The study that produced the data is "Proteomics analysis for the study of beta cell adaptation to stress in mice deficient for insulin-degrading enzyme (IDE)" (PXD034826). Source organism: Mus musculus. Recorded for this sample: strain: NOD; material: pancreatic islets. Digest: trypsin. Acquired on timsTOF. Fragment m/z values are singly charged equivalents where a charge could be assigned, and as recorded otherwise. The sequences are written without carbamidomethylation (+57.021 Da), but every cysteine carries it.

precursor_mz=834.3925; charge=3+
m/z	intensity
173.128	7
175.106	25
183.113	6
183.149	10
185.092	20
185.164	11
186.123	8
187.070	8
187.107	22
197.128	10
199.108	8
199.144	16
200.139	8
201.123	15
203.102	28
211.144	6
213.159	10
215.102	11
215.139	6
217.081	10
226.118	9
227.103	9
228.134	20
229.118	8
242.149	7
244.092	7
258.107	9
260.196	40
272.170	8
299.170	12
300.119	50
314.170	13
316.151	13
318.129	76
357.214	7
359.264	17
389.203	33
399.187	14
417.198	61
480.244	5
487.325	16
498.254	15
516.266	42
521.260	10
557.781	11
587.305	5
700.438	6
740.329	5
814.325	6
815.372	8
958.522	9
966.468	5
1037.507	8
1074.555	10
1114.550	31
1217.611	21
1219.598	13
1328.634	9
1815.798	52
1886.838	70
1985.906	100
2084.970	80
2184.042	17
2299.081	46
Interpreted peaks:
mz,ion
260.196,y2 +LK
359.264,y3 +V
487.325,y4 +Q
700.438,y6 +NV
958.522,y8 +EE
1217.611,y11 +GSD
815.372,y14++ +FD[+21.9819]Q
1815.798,y16 +GE
1886.838,y17 +A
1985.906,y18 +V
2084.970,y19 +V
2184.042,y20 +V
2299.081,y21 +D
203.102,b2 +TT
318.129,b3 +D
417.198,b4 +V
516.266,b5 +V
1328.634,y12-NH3
185.092,b2-H2O
300.119,b3-H2O
399.187,b4-H2O
498.254,b5-H2O
175.106,a2
389.203,a4
185.164,int(VL-CO)
187.070,int(GE)
187.107,int(DV-CO)
199.144,int(VV)
200.139,int(VQ-CO)
213.159,int(VL)
215.102,int(DV)
217.081,int(TD)
228.134,int(VQ)
244.092,int(EN)
258.107,int(AGE)
314.170,int(DVV)
316.151,int(TDV)
Match: TTDVVVAGEFDQGSDEENVQVLK + a sodium ion in place of a proton (+21.982 Da) (site open) - good
Source protein: Chymotrypsinogen B (Ctrb1, Q9CR35)